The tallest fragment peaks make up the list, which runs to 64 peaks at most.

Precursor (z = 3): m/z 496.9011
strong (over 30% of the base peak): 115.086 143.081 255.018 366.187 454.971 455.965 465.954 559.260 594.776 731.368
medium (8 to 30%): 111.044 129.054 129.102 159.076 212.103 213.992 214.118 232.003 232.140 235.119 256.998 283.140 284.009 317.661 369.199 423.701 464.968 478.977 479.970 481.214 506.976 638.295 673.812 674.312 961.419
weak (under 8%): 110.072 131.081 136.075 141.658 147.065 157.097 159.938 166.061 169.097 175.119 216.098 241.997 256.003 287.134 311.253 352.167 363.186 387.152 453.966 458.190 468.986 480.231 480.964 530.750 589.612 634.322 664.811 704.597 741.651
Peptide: AAASAGVDDPHQHGR
Estimated confidence: confident
Mods: none
Monoisotopic mass: 1487.6866 Da
Precursor error: -3.4 ppm
Intensity explained: 57%
Backbone bonds with an ion: 12 of 14
Protein: Cartilage acidic protein 1 (CRTAC1, Q9NQ79)
Residues: 279-293
Order taken from the database: H11-Q12
Peak annotations: y1 175.119 | y2 232.140 | y3 369.199 | y5 634.322 | y5++ 317.661 | y6 731.368 | y6++ 366.187 | y7++ 423.701 | y8 961.419 | y8++ 481.214 | y9++ 530.750 | y10++ 559.260 | y11++ 594.776 | y12++ 638.295 | y13++ 673.812 | b2 143.081 | b3 214.118 | y4-NH3 480.231 | y13-H2O++ 664.811 | b4-H2O 283.140 | a2 115.086 | GV-CO internal 129.102 | AS-CO internal 131.081 | GV internal 157.097 | AS internal 159.076 | SAG internal 216.098 | PH internal 235.119 | ASAG internal 287.134 | GVDD internal 387.152 | imm H 110.072 | y13++ isotope 674.312

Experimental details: The biological source of the sample is Homo sapiens. The fragmentation method was HCD.